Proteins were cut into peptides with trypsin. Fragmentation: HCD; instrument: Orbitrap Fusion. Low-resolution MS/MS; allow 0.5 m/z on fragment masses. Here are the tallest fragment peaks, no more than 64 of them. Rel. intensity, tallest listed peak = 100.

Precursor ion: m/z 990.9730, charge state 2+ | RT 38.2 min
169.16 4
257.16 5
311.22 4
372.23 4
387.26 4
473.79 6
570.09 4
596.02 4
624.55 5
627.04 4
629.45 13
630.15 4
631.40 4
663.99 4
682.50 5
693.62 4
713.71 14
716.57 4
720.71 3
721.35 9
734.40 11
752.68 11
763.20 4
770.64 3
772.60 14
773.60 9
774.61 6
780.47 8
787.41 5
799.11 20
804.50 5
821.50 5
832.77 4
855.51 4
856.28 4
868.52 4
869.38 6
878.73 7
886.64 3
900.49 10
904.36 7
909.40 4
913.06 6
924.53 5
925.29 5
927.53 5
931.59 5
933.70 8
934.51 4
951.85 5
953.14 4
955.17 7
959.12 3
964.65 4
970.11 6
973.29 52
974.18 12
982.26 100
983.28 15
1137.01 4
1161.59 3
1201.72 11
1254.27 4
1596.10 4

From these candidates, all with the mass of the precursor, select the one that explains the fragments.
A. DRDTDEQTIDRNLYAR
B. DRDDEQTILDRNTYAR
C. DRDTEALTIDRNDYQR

B
In terms of matched b and y ions, the counts are 5 for A, 10 for B and 5 for C.

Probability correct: 99%
Annotation:
624.55	y5+
780.47	y6+
855.51	y14++
933.70	y15++
387.26	b3+
631.40	b5+
973.29	b8+
1201.72	b10+
982.26	precursor-H2O++
974.18	b8+ 13C